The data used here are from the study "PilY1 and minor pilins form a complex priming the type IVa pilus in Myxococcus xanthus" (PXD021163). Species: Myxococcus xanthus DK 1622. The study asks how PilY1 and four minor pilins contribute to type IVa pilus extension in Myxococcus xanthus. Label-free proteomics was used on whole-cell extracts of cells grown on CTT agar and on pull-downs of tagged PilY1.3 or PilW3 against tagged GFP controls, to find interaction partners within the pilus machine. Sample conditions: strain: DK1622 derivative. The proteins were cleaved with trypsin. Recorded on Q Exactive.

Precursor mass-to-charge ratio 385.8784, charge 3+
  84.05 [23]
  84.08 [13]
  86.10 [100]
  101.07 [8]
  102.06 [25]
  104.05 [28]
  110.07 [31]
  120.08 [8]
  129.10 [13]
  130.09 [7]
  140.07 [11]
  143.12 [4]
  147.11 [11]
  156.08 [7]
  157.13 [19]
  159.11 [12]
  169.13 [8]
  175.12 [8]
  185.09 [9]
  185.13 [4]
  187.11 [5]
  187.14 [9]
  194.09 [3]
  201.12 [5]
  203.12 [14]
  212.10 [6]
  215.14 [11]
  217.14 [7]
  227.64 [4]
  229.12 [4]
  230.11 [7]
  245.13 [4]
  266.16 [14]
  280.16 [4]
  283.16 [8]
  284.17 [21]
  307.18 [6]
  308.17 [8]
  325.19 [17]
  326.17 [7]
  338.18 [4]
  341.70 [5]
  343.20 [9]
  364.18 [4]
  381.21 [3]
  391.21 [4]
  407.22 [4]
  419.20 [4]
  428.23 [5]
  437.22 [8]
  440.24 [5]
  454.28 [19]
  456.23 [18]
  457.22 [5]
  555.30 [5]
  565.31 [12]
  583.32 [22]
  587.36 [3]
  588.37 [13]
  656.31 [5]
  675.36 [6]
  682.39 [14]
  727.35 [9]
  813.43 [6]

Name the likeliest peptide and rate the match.
QTLMVEGIHK (prob. 0.99)

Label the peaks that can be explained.
m/z 147.11: y1+
m/z 284.17: y2+
m/z 454.28: y4+
m/z 227.64: y4++
m/z 583.32: y5+
m/z 682.39: y6+
m/z 341.70: y6++
m/z 813.43: y7+
m/z 407.22: y7++
m/z 230.11: b2+
m/z 343.20: b3+
m/z 129.10: y1-H2O+
m/z 130.09: y1-NH3+
m/z 266.16: y2-H2O+
m/z 565.31: y5-H2O+
m/z 283.16: y5-H2O++
m/z 212.10: b2-H2O+
m/z 325.19: b3-H2O+
m/z 326.17: b3-NH3+
m/z 456.23: b4-H2O+
m/z 555.30: b5-H2O+
m/z 101.07: a1+
m/z 187.14: internal-TL-CO
m/z 201.12: internal-VE-CO
m/z 215.14: internal-TL
m/z 217.14: internal-LM-CO
m/z 229.12: internal-VE
m/z 245.13: internal-LM
m/z 437.22: internal-EGIH
m/z 84.05: imm(E-H2O)
m/z 84.08: imm(K-NH3)
m/z 86.10: imm(L/I)
m/z 102.06: imm(E)
m/z 104.05: imm(M)
m/z 110.07: imm(H)

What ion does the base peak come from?
The signal at m/z 86.10 corresponds to imm(L/I), namely the immonium ion of leucine or isoleucine.